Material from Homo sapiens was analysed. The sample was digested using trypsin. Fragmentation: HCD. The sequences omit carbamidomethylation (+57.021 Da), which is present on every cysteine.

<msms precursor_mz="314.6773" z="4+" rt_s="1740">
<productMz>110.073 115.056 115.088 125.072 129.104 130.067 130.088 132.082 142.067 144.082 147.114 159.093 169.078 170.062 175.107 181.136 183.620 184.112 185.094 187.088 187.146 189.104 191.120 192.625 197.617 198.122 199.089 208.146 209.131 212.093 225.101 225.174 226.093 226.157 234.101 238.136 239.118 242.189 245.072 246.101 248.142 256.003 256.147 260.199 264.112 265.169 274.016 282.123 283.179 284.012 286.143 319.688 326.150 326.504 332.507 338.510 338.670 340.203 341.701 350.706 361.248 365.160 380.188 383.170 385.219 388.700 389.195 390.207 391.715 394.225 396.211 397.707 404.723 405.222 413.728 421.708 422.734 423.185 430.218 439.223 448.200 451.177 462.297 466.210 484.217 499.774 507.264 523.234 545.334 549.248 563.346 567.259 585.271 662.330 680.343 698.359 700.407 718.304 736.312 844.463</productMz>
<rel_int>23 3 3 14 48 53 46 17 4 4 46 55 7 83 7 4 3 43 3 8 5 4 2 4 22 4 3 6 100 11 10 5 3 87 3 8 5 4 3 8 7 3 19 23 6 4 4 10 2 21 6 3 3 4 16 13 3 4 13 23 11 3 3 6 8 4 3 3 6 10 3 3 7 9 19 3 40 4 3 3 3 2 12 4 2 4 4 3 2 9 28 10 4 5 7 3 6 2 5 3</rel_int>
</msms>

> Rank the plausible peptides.
KPWGSHTTTLK
Confidence: very high

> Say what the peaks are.
- y1 +K, 147.114
- y2 +L, 260.199
- y3 +T, 361.248
- y4 +T, 462.297
- y5 +T, 563.346
- y6 +H, 700.407
- y6++, 350.706
- y7++ +S, 394.225
- y8 +G, 844.463
- y8++, 422.734
- b2 +KP, 226.157
- b7++, 397.707
- y1-H2O, 129.104
- y1-NH3, 130.088
- y2-H2O, 242.189
- y5-H2O, 545.334
- y6-H2O++, 341.701
- y7-H2O++, 385.219
- y8-H2O++, 413.728
- y9-NH3++, 507.264
- b2-H2O, 208.146
- b2-NH3, 209.131
- b3-H2O++, 197.617
- b6-NH3++, 338.670
- b7-H2O++, 388.700
- b7-NH3++, 389.195
- b8-H2O++, 439.223
- int SH, 225.101
- int HT, 239.118
- int GSH-H2O, 264.112
- int GSH, 282.123
- int SHT, 326.150
- int GSHT, 383.170
- immonium H, 110.073
- immonium W, 159.093
- b3-H2O++ iso1, 198.122

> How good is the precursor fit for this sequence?
Calc. m/z 314.6753, error +6.4 ppm.

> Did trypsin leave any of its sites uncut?
None present.